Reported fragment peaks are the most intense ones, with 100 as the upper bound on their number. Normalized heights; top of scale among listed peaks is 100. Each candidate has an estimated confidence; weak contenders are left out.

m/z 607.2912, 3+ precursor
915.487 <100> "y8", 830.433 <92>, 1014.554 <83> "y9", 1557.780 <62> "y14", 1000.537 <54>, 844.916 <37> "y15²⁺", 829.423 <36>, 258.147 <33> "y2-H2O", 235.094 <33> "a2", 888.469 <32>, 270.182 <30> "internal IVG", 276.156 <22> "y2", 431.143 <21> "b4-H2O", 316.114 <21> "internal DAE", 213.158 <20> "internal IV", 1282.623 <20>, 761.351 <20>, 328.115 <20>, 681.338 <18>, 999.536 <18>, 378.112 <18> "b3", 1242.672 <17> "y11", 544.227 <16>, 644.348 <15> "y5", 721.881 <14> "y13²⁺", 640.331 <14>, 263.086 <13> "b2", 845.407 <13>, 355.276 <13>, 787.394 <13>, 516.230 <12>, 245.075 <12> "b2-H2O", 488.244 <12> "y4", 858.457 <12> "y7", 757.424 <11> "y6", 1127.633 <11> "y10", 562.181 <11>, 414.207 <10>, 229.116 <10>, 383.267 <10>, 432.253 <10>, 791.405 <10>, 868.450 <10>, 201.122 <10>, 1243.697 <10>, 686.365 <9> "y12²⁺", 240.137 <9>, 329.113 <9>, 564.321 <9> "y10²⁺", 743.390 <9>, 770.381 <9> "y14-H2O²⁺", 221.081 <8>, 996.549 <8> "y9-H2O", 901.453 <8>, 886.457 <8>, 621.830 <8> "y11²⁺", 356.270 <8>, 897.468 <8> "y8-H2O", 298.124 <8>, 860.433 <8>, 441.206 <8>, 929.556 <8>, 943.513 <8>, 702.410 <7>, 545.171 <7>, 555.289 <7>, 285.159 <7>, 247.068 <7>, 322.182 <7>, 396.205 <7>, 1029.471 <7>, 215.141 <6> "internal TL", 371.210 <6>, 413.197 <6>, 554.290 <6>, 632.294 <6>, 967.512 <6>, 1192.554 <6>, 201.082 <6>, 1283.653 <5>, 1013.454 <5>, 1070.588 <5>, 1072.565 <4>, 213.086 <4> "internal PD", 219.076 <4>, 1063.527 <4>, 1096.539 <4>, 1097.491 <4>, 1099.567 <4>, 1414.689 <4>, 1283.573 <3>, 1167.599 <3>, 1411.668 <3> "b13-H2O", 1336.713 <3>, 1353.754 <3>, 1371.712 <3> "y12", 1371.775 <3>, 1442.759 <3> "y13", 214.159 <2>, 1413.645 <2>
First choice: MMDAEDIVGTLRPDEK
Conf.: 0.99
Formula: C75H126N20O28S2; Calculated monoisotopic mass: 1818.8492 Da; Share of listed intensity explained: 47%

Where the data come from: The sample comes from Oncorhynchus mykiss. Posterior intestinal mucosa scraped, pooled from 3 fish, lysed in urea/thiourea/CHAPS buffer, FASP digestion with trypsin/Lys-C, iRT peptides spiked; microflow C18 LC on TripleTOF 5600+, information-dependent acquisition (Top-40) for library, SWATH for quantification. Cleaved with trypsin. The instrument was TripleTOF 5600.